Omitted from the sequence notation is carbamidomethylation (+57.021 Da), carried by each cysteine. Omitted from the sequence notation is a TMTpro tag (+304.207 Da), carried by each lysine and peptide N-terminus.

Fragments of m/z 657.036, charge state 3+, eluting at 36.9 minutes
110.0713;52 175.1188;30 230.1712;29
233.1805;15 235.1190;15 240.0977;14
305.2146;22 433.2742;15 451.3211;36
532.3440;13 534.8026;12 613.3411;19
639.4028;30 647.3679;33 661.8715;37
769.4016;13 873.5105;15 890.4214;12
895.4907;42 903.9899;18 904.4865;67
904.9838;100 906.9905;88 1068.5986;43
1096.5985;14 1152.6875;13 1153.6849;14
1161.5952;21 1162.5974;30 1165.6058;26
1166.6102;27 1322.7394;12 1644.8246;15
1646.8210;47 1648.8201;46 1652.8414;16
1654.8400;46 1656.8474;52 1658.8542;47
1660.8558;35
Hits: not identified
Neutral mass: 1968.086 Da

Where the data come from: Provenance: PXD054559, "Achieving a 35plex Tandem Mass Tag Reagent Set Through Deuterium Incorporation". Source organism: Homo sapiens. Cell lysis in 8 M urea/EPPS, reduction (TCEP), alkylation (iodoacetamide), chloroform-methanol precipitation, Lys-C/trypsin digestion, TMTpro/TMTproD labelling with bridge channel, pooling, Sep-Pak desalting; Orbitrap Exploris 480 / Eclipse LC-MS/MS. For digestion, trypsin was used. Frag. method: HCD.